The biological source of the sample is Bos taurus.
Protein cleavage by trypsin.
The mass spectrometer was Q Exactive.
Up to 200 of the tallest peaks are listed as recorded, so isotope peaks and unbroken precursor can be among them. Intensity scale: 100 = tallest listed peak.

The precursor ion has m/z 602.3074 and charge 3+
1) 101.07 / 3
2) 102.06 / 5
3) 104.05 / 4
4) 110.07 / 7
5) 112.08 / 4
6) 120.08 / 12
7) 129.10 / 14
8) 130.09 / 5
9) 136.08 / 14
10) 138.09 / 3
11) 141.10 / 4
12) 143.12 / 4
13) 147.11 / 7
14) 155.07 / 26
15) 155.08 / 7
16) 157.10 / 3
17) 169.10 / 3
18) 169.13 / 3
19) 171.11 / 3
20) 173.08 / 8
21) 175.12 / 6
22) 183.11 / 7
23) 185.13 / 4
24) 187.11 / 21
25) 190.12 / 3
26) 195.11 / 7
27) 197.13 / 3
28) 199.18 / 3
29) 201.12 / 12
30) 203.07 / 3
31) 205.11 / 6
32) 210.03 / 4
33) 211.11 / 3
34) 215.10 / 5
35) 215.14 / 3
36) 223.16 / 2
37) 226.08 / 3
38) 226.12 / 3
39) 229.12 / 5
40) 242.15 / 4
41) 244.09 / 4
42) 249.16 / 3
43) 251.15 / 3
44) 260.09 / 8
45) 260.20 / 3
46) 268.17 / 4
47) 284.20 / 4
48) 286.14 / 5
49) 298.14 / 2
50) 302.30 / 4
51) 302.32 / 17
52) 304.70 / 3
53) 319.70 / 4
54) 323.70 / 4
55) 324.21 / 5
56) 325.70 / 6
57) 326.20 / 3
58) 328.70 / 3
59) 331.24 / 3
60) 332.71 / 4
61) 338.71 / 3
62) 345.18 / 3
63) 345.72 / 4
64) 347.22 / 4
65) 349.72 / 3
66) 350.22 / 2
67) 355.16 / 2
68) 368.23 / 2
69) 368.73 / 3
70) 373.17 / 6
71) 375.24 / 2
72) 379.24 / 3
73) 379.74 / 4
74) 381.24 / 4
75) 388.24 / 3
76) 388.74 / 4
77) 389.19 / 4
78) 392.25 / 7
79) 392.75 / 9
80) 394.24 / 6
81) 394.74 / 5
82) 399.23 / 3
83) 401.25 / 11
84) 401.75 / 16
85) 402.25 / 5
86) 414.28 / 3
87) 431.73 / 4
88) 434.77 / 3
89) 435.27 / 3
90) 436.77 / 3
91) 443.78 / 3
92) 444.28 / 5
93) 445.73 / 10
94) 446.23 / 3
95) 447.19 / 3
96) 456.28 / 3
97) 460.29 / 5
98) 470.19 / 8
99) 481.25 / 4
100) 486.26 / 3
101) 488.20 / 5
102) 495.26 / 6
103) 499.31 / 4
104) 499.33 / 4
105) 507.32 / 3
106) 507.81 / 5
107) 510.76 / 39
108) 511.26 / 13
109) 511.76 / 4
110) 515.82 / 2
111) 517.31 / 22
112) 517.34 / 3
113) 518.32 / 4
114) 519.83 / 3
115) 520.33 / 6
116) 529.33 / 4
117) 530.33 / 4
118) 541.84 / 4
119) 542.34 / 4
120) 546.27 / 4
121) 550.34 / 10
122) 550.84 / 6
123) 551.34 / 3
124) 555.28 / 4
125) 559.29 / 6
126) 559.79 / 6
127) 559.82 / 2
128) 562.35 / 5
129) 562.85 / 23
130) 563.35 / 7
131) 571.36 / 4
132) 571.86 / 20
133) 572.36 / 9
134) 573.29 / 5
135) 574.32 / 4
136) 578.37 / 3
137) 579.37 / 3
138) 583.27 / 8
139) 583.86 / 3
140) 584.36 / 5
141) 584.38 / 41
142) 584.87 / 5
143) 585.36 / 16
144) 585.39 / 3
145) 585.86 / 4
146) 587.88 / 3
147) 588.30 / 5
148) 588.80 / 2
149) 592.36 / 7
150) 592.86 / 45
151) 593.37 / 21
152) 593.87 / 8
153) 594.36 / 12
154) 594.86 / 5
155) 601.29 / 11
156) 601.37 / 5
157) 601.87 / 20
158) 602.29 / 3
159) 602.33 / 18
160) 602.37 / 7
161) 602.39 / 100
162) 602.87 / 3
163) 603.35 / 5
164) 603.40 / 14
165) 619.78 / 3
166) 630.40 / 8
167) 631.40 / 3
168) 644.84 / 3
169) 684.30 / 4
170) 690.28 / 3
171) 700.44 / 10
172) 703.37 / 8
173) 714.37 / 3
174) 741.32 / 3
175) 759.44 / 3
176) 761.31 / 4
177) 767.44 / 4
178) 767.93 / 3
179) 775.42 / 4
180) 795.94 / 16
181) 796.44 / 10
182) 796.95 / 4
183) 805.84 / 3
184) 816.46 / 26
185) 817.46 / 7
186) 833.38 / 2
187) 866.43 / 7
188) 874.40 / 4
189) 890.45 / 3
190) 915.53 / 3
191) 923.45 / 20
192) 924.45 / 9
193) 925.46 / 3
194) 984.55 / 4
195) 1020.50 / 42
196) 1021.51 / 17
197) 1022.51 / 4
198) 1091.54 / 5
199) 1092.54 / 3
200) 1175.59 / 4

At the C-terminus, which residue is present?
Lysine (K)

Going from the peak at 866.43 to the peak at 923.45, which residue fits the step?
Gap: 57.02 | Match: glycine (G) | Residue mass: 57.02

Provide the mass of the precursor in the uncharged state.
That works out to 1803.900 Da: (m/z − 1.00728) × 3.

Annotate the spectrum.
147.11  y(1)
260.20  y(2)
331.24  y(3)
574.32  y(5)
703.37  y(6)
866.43  y(7)
923.45  y(8)
1020.50  y(9)
510.76  y(9)++
1091.54  y(10)
546.27  y(10)++
559.29  y(16)+++
229.12  b(2)
488.20  b(5)
714.37  b(7)
129.10  y(1)-H2O
130.09  y(1)-NH3
211.11  b(2)-H2O
298.14  b(3)-H2O
470.19  b(5)-H2O
583.27  b(6)-H2O
102.06  a(1)
201.12  a(2)
226.12  int APG
260.09  int SDG
284.20  int GII
286.14  int DGI
373.17  int SDGI
399.23  int DGII
447.19  int PGYE
690.28  int PGYENE
136.08  Imm-Y
511.26  y(9)++ 13C
511.76  y(9)++ 13C2
924.45  y(8) 13C
925.46  y(8) 13C2
1021.51  y(9) 13C
1022.51  y(9) 13C2
1092.54  y(10) 13C

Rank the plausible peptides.
EVSDGIIAPGYENEALK
Match confidence: 0.99